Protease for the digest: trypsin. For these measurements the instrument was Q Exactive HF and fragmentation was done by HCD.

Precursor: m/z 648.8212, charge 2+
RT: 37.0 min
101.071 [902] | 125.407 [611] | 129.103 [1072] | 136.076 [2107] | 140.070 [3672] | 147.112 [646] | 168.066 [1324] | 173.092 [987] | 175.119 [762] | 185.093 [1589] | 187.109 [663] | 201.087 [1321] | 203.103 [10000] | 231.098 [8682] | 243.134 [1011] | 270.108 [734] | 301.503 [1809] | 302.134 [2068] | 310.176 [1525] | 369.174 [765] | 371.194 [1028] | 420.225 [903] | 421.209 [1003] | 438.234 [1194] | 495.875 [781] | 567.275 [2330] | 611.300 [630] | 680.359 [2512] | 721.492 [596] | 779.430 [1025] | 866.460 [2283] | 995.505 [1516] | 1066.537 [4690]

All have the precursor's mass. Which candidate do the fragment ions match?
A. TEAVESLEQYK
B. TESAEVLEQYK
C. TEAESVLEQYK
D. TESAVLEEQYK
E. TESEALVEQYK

The answer is C. Matched b and y ions: 9 for A, 8 for B, 11 for C, 6 for D and 7 for E.

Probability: 99%
Peak annotations: 147.112 = y1; 310.176 = y2; 438.234 = y3; 567.275 = y4; 680.359 = y5; 779.430 = y6; 866.460 = y7; 995.505 = y8; 1066.537 = y9; 231.098 = b2; 302.134 = b3; 129.103 = y1-H2O; 420.225 = y3-H2O; 421.209 = y3-NH3; 203.103 = a2; 173.092 = int(EA-CO); 187.109 = int(SV); 201.087 = int(EA); 243.134 = int(LE); 371.194 = int(LEQ); 101.071 = immonium Q; 136.076 = immonium Y